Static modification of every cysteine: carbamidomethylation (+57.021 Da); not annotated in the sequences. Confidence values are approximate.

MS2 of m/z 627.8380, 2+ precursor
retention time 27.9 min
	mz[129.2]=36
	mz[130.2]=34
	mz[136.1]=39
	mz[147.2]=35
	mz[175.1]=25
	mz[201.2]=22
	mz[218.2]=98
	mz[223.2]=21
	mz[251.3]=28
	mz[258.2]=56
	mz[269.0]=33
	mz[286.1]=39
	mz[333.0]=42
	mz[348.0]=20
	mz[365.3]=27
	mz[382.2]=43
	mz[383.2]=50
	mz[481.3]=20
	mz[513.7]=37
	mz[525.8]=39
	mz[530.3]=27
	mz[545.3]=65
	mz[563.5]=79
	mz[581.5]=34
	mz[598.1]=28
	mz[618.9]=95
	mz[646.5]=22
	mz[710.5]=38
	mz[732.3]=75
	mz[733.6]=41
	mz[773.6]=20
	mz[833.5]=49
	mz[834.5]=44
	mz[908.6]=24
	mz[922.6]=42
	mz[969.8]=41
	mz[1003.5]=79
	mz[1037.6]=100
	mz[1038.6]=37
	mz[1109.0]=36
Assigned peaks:
mz,ion
129.2,y_1-18
147.2,y_1
201.2,y_2-17
218.2,y_2
258.2,a_2
286.1,b_2
333.0,y_3
365.3,b_3-18
383.2,b_3
545.3,y_5
563.5,y_10^2
618.9,precursor-18^2
646.5,y_6
710.5,b_6
922.6,b_8
969.8,y_9
1037.6,b_9
1038.6,b_9 13C
Peptide: ERPLLTPDDAK
Confidence: 0.99
Modified residues: none | Elemental formula: C54H91N15O19 | Monoisotopic mass: 1253.6616 Da | Error: -0.1 ppm | Explained intensity: 54% | From protein: C4-dicarboxylate ABC transporter (dctP, A0A1S1P477) | Residues: 162-172 | Observed mass: 1253.661 Da | Residues whose order the peaks leave open: P7-D8

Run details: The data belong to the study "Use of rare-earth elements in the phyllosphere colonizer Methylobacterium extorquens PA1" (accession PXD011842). Material from Methylorubrum extorquens PA1 was analysed. Sample conditions: strain: PA1; material: bacterial cells. Proteolysis: trypsin. Mass spectrometer Orbitrap Fusion, fragmentation HCD. Low-resolution MS/MS; allow 0.5 m/z on fragment masses.